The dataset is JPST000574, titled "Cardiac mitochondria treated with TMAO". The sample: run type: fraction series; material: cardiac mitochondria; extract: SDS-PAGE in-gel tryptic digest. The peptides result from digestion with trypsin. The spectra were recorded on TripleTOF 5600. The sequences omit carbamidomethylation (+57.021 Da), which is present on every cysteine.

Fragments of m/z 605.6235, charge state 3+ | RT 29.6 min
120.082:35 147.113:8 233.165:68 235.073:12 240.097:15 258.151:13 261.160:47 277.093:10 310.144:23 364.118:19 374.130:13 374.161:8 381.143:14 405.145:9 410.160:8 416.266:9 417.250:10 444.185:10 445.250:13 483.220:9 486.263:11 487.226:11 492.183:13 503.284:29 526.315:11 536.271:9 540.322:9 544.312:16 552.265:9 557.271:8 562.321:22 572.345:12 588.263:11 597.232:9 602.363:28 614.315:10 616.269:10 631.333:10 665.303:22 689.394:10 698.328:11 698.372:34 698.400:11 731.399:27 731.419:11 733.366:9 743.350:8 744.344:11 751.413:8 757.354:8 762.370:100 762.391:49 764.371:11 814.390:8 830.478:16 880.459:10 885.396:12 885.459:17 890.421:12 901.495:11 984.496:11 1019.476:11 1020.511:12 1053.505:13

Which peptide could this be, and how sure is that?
{"FLTTVSM(+15.99)EQPEM(+15.99)LEK": "very strong"}

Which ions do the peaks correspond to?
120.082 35 F immonium
147.113 8 y1
233.165 68 a2
235.073 12 ?
240.097 15 ?
258.151 13 ?
261.160 47 b2
277.093 10 ?
310.144 23 ?
364.118 19 int SM(+15.99)E
374.130 13 ?
374.161 8 ?
381.143 14 ?
405.145 9 int M(+15.99)EQ
410.160 8 ?
416.266 9 ?
417.250 10 ?
444.185 10 ?
445.250 13 b4-H2O
483.220 9 ?
486.263 11 ?
487.226 11 ?
492.183 13 ?
503.284 29 ?
526.315 11 ?
536.271 9 y4
540.322 9 ?
544.312 16 b5-H2O
552.265 9 ?
557.271 8 ?
562.321 22 b5
572.345 12 ?
588.263 11 ?
597.232 9 ?
602.363 28 ?
614.315 10 ?
616.269 10 int PEM(+15.99)LE
631.333 10 b6-H2O
665.303 22 ?
689.394 10 ?
698.328 11 ?
698.372 34 y6-CH4SO
698.400 11 ?
731.399 27 ?
731.419 11 ?
733.366 9 ?
743.350 8 ?
744.344 11 ?
751.413 8 ?
757.354 8 ?
762.370 100 y6
762.391 49 ?
764.371 11 ?
814.390 8 ?
830.478 16 ?
880.459 10 ?
885.396 12 ?
885.459 17 ?
890.421 12 y7
901.495 11 ?
984.496 11 ?
1019.476 11 y8
1020.511 12 ?
1053.505 13 b9

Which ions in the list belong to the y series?
y1, y4, y6, y7 and y8.

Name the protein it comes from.
Glutathione S-transferase kappa 1 (Gstk1, Q9DCM2), residues 102 to 116.

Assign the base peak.
Ion y6 is the peak at m/z 762.370: the last 6 residues (PEMLEK), charge 1+.

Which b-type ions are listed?
b2, b5 and b9.